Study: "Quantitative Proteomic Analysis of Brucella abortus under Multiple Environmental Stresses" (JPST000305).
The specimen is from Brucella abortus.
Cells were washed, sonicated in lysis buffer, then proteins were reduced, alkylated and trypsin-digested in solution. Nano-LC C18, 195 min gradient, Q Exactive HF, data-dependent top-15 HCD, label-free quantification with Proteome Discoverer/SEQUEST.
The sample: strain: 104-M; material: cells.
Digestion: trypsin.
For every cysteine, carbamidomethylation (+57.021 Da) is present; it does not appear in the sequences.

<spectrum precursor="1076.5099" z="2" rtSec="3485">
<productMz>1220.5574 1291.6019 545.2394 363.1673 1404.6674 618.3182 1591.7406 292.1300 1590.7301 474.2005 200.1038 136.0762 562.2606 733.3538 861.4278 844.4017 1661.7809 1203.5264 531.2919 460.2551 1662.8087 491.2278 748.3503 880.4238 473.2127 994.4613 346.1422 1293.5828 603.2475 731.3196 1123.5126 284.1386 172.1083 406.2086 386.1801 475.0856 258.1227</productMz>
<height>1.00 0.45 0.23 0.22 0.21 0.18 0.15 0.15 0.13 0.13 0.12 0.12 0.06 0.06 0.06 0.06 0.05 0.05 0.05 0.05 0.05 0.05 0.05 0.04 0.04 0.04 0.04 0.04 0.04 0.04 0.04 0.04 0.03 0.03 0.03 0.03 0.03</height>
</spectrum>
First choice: QAYQAWLAPENFDSAGQQK (secure)
Modified residues: none | Molecular formula: C96H138N26O31 | Bond coverage: 14 of 18 | Organism: Brucella abortus | Observed mass: 2151.005 Da | Residues whose order the peaks leave open: Q1-A2, G16-K19
Ion assignments: 136.0762 immonium Y | 172.1083 a2+ | 200.1038 b2+ | 258.1227 int AW | 292.1300 int YQ | 346.1422 b3-NH3+ | 363.1673 b3+ | 460.2551 y4+ | 473.2127 b4-H2O+ | 474.2005 b4-NH3+ | 491.2278 b4+ | 531.2919 y5+ | 545.2394 b5-NH3+ | 562.2606 b5+ | 603.2475 int PENFD | 618.3182 y6+ | 731.3196 b6-NH3+ | 733.3538 y7+ | 748.3503 b6+ | 844.4017 b7-NH3+ | 861.4278 b7+ | 880.4238 y8+ | 994.4613 y9+ | 1123.5126 y10+ | 1203.5264 y11-NH3+ | 1220.5574 y11+ | 1291.6019 y12+ | 1404.6674 y13+ | 1590.7301 y14+ | 1591.7406 y14+ M+1 | 1661.7809 y15+